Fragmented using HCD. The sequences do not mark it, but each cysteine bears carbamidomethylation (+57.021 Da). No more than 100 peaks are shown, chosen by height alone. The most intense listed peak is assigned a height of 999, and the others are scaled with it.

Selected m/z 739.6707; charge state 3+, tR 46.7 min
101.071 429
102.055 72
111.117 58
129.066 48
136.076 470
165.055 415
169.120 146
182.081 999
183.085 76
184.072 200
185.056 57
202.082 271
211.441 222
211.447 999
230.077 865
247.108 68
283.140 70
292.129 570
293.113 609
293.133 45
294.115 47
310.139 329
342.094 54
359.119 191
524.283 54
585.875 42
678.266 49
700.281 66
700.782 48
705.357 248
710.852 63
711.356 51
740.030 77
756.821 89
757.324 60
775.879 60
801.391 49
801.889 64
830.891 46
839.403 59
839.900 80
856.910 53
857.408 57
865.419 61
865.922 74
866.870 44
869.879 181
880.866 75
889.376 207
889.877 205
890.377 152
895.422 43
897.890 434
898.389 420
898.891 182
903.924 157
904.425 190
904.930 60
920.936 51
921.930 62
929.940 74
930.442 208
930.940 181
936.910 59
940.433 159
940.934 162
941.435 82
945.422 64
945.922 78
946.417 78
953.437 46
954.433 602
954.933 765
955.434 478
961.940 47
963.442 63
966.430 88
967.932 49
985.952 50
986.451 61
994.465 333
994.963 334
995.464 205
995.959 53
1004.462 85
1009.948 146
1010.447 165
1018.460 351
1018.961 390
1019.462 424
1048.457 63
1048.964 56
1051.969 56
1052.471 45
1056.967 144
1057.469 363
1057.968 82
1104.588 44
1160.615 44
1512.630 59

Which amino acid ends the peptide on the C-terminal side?
Y, that is, tyrosine.

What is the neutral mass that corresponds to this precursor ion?
That works out to 2215.990 Da: (m/z − 1.00728) × 3.

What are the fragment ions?
182.081 = y1+, 310.139 = y2+, 705.357 = y6+, 801.391 = y13++, 865.419 = y14++, 929.940 = y15++, 994.465 = y16++, 1051.969 = y17++, 230.077 = b2+, 359.119 = b3+, 700.281 = b11++, 1512.630 = b12+, 756.821 = b12++, 897.890 = b15++, 954.433 = b16++, 1018.460 = b17++, 292.129 = y2-H2O+, 293.113 = y2-NH3+, 856.910 = y14-NH3++, 920.936 = y15-H2O++, 985.952 = y16-NH3++, 342.094 = b3-NH3+, 889.376 = b15-NH3++, 945.422 = b16-H2O++, 1009.948 = b17-NH3++, 202.082 = a2+, 283.140 = int PQG, 524.283 = int PQGLQ, 101.071 = imm Q, 102.055 = imm E, 136.076 = imm Y, 183.085 = y1+ 13C, 293.133 = y2-H2O+ 13C, 294.115 = y2-NH3+ 13C, 700.782 = b11++ 13C, 757.324 = b12++ 13C, 801.889 = y13++ 13C, 857.408 = y14-NH3++ 13C, 865.922 = y14++ 13C, 889.877 = b15-NH3++ 13C, 890.377 = b15-NH3++ 13C2, 898.389 = b15++ 13C, 898.891 = b15++ 13C2, 945.922 = b16-H2O++ 13C, 946.417 = b16-H2O++ 13C2, 954.933 = b16++ 13C, 955.434 = b16++ 13C2, 986.451 = y16-NH3++ 13C, 994.963 = y16++ 13C, 995.464 = y16++ 13C2, 995.959 = y16++ 13C3, 1010.447 = b17-NH3++ 13C, 1018.961 = b17++ 13C, 1019.462 = b17++ 13C2, 1052.471 = y17++ 13C

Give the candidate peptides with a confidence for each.
NDEEQMETHERLPQGLQY
Conf.: very strong

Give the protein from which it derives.
Zinc finger protein 148 (ZNF148, Q9UQR1), residues 89 to 106.

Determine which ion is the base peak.
The m/z 182.081 peak is y1+, meaning the last residue (Y), charge 1+.